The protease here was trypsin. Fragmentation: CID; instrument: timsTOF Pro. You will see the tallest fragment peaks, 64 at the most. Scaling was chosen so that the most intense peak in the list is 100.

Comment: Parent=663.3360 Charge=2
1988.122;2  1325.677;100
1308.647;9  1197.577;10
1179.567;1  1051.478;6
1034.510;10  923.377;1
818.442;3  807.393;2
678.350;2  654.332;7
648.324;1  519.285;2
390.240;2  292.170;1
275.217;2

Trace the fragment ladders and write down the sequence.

Precursor (2+) at m/z 663.3360: neutral mass 1324.657 Da.

y series (read from the C-terminus; start 19.018, water plus a proton):
y2 275.217: +256.199 = maybe K + K
y3 390.240: +115.023 = D
y4 519.285: +129.045 = E
y5 648.324: +129.039 = E
y7 818.442: +170.118 = maybe A + V, or G + L/I; order not shown
y9 1034.510: +216.068 = maybe D + T, or E + S; order not shown
y10 1197.577: +163.067 = Y
MH+ exceeds the last y ion by 128.09, corresponding to K

Starting from a proton (1.007), the b series reads from the N-terminus:
b2 292.170: +291.163 = maybe K + Y; order not shown
b(n) 678.350: +386.180 = a stretch of undetermined residues
b(n) 807.393: +129.043 = E
b(n) 1051.478: +244.085 = maybe D + E, or M(+15.99) + P; order not shown
b(n) 1179.567: +128.089 = K
From the final b ion to the full peptide (MH+, water subtracted): 128.09 = K

These steps get as far as KY(216.068 Da)(170.118 Da)EEDKK, leaving the gaps open.

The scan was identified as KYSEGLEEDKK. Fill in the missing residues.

SE weighs 216.075, for the gap of 216.068.
GL weighs 170.106, for the gap of 170.118.
The whole peptide comes to 1324.651 Da, against 1324.657 measured.

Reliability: 0.99
Interpreted peaks: 275.217 [y2 +KK] | 390.240 [y3 +D] | 519.285 [y4 +E] | 648.324 [y5 +E] | 818.442 [y7 +GL] | 1034.510 [y9 +SE] | 1197.577 [y10 +Y] | 292.170 [b2 +KY] | 678.350 [b6] | 807.393 [b7 +E] | 1051.478 [b9 +ED] | 1179.567 [b10 +K] | 654.332 [parent-H2O²⁺] | 1325.677 [parent]